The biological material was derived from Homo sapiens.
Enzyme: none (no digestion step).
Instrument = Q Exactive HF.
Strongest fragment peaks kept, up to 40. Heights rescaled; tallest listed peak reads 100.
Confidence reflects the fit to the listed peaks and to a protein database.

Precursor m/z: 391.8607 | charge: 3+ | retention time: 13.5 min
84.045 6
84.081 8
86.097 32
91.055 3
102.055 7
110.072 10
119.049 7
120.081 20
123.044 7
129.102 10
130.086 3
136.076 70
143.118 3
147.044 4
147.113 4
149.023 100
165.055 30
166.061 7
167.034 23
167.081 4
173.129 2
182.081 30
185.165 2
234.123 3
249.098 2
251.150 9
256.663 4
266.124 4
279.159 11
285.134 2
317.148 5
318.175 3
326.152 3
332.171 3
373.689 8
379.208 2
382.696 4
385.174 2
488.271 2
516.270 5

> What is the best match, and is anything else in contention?
IHQHFTEVY (very high)

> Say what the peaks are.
{"immonium E-18": 84.045, "immonium L/I": 86.097, "immonium E": 102.055, "immonium H": 110.072, "immonium F": 120.081, "immonium Y": 136.076, "y1": 182.081, "b2": 251.150, "internal HQ": 266.124, "internal HF": 285.134, "b5^2": 332.171, "b6-18^2": 373.689, "b3": 379.208, "b6^2": 382.696, "a4": 488.271, "b4": 516.270}

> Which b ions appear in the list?
b2, b3, b4, b5 and b6.

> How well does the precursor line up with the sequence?
Referenced to the computed m/z of 391.8611, the error is -1.0 ppm.